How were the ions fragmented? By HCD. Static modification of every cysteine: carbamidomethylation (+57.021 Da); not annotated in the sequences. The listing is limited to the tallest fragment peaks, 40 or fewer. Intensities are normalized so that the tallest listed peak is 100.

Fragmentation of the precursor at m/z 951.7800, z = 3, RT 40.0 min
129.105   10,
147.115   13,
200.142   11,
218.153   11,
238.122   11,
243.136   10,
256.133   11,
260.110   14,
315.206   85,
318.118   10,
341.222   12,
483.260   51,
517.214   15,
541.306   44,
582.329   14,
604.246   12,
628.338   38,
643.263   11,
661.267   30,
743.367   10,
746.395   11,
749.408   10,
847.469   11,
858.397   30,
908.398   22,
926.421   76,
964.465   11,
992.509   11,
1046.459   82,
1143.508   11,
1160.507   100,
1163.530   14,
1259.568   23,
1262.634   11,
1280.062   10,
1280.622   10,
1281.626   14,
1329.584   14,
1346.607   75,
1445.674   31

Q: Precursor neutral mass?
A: Applying (m/z − 1.00728) × 3 yields 2852.318 Da.

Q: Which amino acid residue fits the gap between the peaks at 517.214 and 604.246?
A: Difference 87.032, in line with serine (S) (residue mass 87.032).

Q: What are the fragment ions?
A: y1-H2O at 129.105 | y1 at 147.115 | y2-H2O at 200.142 | y2 at 218.153 | PGT-H2O internal at 238.122 | PGT internal at 256.133 | MQ internal at 260.110 | y3 at 315.206 | b3 at 318.118 | PGTVQ internal at 483.260 | b5 at 517.214 | y5 at 541.306 | PGTVQV internal at 582.329 | b6 at 604.246 | y6 at 628.338 | b7-H2O at 643.263 | b7 at 661.267 | y7 at 743.367 | y8 at 858.397 | b10-H2O at 908.398 | b10 at 926.421 | y19 2+ at 964.465 | y10 at 1046.459 | y11 at 1160.507 | b13-H2O at 1163.530 | y12 at 1259.568 | b14 at 1280.622 | b14 isotope at 1281.626 | y13-NH3 at 1329.584 | y13 at 1346.607 | y14 at 1445.674

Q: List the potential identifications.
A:
#1 GEMQASGPPAPGTVQVSVNGMDDSPEPAK: 0.99

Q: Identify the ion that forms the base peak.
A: The m/z 1160.507 peak is y11, meaning the last 11 residues (NGMDDSPEPAK), charge 1+.